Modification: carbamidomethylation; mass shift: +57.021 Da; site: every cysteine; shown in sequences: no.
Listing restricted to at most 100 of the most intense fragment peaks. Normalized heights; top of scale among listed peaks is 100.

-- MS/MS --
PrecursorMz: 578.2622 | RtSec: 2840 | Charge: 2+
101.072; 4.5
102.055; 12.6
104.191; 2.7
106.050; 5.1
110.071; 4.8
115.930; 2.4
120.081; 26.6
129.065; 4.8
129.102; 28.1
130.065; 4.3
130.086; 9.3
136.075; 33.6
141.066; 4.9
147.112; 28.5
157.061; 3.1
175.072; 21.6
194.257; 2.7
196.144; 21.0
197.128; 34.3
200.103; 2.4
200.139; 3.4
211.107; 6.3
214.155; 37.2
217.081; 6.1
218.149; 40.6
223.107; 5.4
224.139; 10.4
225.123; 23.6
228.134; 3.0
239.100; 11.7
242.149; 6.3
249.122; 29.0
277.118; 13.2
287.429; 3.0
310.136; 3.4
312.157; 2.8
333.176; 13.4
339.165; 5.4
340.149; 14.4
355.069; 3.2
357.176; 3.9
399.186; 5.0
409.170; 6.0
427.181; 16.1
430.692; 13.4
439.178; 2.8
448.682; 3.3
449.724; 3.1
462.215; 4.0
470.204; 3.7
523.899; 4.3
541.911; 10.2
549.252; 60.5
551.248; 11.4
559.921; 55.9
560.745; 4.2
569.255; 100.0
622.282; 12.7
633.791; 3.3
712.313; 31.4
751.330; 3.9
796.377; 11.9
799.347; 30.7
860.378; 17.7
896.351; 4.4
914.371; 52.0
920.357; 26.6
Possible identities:
1. QLDSYSEDAK - 0.99
Mods: none
Chemical formula: C48H74N12O21
Share of listed intensity explained: 60%
Bond coverage: 8 of 9
Measured neutral mass: 1154.510 Da
Residues the ladder does not order: Q1-L2
Fragment annotation: 101.07 (a1), 102.06 (immonium E), 129.10 (y1-H2O), 130.09 (y1-NH3), 136.08 (immonium Y), 147.11 (y1), 200.14 (y2-H2O), 214.16 (a2), 217.08 (SE internal), 218.15 (y2), 224.14 (b2-H2O), 225.12 (b2-NH3), 242.15 (b2), 333.18 (y3), 339.17 (b3-H2O), 340.15 (b3-NH3), 357.18 (b3), 427.18 (b4-NH3), 448.68 (y8-H2O(2+)), 462.22 (y4), 549.25 (y5), 569.26 (parent-H2O(2+)), 712.31 (y6), 799.35 (y7), 914.37 (y8), 920.36 (b8-H2O)

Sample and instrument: Material from Homo sapiens was analysed. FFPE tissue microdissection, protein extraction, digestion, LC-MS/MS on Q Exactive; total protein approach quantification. Recorded for this sample: material: colorectal tissue, microdissected cells (FFPE); clinical group: normal mucosa. Fragmentation | HCD.